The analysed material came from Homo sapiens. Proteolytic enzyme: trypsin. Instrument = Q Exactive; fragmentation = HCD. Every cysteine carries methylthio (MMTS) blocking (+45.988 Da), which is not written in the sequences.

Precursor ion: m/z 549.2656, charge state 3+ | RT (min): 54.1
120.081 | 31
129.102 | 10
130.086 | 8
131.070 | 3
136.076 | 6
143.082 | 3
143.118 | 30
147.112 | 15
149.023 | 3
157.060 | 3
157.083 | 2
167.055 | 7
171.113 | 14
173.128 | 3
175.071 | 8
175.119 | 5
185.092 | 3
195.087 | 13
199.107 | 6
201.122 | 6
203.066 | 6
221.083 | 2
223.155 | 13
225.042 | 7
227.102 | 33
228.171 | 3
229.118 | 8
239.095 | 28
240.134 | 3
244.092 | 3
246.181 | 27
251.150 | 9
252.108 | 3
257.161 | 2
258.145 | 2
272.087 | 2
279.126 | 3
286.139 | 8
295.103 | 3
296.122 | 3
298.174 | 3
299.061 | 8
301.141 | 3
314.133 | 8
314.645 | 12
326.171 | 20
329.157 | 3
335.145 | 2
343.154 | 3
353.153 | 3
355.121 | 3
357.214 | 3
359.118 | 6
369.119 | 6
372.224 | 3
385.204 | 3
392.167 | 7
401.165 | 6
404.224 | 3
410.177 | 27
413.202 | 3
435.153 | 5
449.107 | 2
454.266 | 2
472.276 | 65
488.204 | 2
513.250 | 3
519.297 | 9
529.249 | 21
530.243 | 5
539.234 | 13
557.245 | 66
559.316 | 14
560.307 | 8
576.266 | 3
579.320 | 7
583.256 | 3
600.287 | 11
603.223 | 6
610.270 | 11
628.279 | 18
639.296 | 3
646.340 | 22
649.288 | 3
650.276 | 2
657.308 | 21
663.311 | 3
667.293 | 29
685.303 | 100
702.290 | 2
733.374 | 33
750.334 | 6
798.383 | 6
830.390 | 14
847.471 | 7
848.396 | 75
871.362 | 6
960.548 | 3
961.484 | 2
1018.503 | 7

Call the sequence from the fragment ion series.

The precursor at m/z 549.2656, charge 3+, has a neutral mass of 1644.775 Da.

With water plus a proton (19.018) as the starting point, the y ladder from the C-terminus reads:
y1 147.112: +128.094 = K
y2 246.181: +99.069 = V
y4 472.276: +226.095 = a gap, perhaps E + P
y6 646.340: +174.064 = maybe S + S
y7 733.374: +87.034 = S
y8 848.396: +115.022 = D
y9 961.484: +113.088 = L/I
y10 1018.503: +57.019 = G
MH+ minus the last y ion: 627.28 = a stretch that the mass alone does not identify

b ladder, starting at 1.007 for a proton, read from the N-terminus:
b2 195.087: +194.080 = a gap, perhaps G + H
b3 252.108: +57.021 = G
b4 353.153: +101.045 = T
b5 410.177: +57.024 = G
b6 557.245: +147.068 = F
b7 628.279: +71.034 = A
b8 685.303: +57.024 = G
b9 798.383: +113.080 = L/I

Putting the steps together: (194.080 Da)GTGFAGLDS(174.064 Da)(226.095 Da)VK. This is not a full sequence. Each L may be isoleucine.

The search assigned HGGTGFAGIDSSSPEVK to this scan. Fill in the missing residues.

- HG: calculated 194.080, observed 194.080
- SS: calculated 174.064, observed 174.064
- PE: calculated 226.095, observed 226.095
Its calculated mass is 1644.774 Da, and the precursor gives 1644.775.

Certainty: confident
What each peak is: {"685.303": "b8", "848.396": "y8", "557.245": "b6", "472.276": "y4", "733.374": "y7", "227.102": "int(PE)", "120.081": "imm. F", "143.118": "int(GI-28)", "667.293": "b8-18", "246.181": "y2", "410.177": "b5", "646.340": "y6", "529.249": "a6", "657.308": "a8", "326.171": "int(PEV)", "628.279": "b7", "147.112": "y1", "830.390": "y8-18", "171.113": "int(GI)", "195.087": "b2", "539.234": "b6-18", "314.645": "b7^2+", "600.287": "a7", "610.270": "b7-18", "129.102": "y1-18", "229.118": "int(ID)", "130.086": "y1-17", "314.133": "int(SPE)", "286.139": "int(GID)", "175.071": "int(SS)", "392.167": "b5-18", "1018.503": "y10", "201.122": "int(ID-28)", "199.107": "int(PE-28)", "750.334": "b16^2+", "203.066": "int(DS)", "798.383": "b9", "401.165": "int(SSPE)", "279.126": "b6^2+", "228.171": "y2-18", "185.092": "int(SP)", "353.153": "b4", "413.202": "int(SPEV)", "296.122": "int(SPE-18)", "357.214": "y3-18", "252.108": "b3", "343.154": "b8^2+", "157.060": "int(SS-18)", "335.145": "b4-18", "454.266": "y4-18", "961.484": "y9"}